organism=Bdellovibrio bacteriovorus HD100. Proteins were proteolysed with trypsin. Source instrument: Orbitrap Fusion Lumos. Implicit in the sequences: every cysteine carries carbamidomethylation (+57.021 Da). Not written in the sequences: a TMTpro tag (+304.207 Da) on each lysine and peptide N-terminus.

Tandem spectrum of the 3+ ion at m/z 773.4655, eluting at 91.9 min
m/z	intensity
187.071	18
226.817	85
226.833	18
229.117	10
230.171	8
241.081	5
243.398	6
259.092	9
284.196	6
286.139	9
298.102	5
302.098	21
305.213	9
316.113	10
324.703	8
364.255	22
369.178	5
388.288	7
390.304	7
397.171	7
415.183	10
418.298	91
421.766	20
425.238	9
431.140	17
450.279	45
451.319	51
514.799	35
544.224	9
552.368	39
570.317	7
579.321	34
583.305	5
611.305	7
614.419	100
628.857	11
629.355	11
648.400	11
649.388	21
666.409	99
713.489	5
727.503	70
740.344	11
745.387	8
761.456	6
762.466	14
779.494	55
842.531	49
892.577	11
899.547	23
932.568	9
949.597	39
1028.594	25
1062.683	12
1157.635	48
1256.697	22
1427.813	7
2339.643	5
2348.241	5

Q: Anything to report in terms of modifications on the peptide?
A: Nope.

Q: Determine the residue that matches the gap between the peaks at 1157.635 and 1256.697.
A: Gap of 99.062 observed, consistent with residue mass 99.068 for valine (V).

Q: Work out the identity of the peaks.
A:
ion	m/z
y1 +K	451.319
y2 +T	552.368
y3 +N	666.409
y4 +I	779.494
y5 +L	892.577
y6 +G	949.597
y7 +I	1062.683
b1 +L	418.298
b3 +PV	614.419
b4 +L	727.503
b5 +D	842.531
b6 +G	899.547
b7 +E	1028.594
b8 +E	1157.635
b9 +V	1256.697
y3-18	648.400
y3-17	649.388
y3-18^2+	324.703
y4-17	762.466
y6-17	932.568
a1	390.304
internal GE	187.071
internal LD	229.117
internal EE-18	241.081
internal EE	259.092
internal IGL	284.196
internal LDG	286.139
internal GEE-18	298.102
internal DGE	302.098
internal GEE	316.113
internal LDGE	415.183
internal PVLD	425.238
internal DGEE	431.140
internal PVLDGE	611.305
intact tag	305.213

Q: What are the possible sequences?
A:
1. LPVLDGEEVIGLINTK (99%)

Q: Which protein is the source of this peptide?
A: Putative hemolysins (hylB, Q6ML51), residues 237 to 252.

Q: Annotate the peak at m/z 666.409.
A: The identity of the m/z 666.409 peak is y3: the last 3 residues (NTK), charge 1+.